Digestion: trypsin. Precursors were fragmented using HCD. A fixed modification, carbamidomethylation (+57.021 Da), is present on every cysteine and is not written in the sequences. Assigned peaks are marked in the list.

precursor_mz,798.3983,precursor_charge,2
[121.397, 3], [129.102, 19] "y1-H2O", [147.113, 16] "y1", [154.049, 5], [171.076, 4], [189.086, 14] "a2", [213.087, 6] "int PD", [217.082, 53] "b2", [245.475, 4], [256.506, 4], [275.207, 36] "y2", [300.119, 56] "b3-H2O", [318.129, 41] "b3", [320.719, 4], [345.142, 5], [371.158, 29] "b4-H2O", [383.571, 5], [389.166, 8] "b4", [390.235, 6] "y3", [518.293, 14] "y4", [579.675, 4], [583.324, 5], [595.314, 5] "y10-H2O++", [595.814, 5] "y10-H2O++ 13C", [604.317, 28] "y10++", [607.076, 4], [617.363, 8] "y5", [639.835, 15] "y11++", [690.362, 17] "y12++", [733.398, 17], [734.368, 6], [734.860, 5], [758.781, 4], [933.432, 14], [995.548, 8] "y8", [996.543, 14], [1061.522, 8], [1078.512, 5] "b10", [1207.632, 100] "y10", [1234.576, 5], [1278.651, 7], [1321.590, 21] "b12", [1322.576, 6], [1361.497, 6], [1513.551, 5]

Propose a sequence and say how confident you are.
1. SETAPDSYKVQDKK [secure]

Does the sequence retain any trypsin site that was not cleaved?
Cleavage was missed after K9 and K13, for a total of 2.

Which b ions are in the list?
b2, b3, b4, b10 and b12.